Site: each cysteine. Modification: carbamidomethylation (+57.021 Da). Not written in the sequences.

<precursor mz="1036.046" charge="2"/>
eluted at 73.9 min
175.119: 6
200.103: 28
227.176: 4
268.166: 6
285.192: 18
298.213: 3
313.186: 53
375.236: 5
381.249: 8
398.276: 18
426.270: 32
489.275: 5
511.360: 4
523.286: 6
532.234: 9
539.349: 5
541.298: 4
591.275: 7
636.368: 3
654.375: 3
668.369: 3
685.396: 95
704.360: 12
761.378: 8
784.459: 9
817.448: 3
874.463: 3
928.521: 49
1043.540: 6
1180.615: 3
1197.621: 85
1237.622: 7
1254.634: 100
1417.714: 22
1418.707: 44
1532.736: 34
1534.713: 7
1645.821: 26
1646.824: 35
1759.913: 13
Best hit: GAALILDYGPGDGSVPVNSLR (very high, 99%)
Mods: none; Calculated monoisotopic mass: 2070.0746 Da; Intensity explained: 84%; Cleavages seen: 14 of 20; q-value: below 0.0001; Source protein: Protein arginine methyltransferase NDUFAF7 (SMACR_02243, A0A8S8ZHP6); Position in protein: 424-444; Stretches of unproven order: G1-A3, P10-G11, G13-S14, P16-V17, S19-L20
Ion assignments: 1254.63 y_13, 685.40 y_6, 1197.62 y_12, 313.19 b_4, 928.52 y_9, 1646.82 y_16 isotope, 1532.74 y_15, 426.27 b_5, 200.10 b_3, 1645.82 y_16, 1417.71 y_14, 285.19 a_4, 398.28 a_5, 784.46 y_7, 1237.62 y_13-NH3, 175.12 y_1, 1043.54 y_10, 489.28 y_4, 375.24 y_3, 539.35 b_6, 227.18 internal-LI, 511.36 a_6, 874.46 b_9, 298.21 internal-ALI, 1180.62 y_12-NH3, 654.38 b_7, 668.37 y_6-NH3, 636.37 b_7-H2O, 817.45 b_8

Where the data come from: Sample organism: Sordaria macrospora. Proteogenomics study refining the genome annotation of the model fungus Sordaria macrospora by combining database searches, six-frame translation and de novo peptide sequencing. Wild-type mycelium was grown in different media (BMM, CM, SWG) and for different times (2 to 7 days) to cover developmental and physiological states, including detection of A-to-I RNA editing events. Experimental condition: strain: R19027 (wild type); genotype: wild type; genome: PRJNA391581; material: mycelium; time: 7 days; medium: BMM liquid medium; method: trypsin digestion, pH 8. Enzyme: trypsin.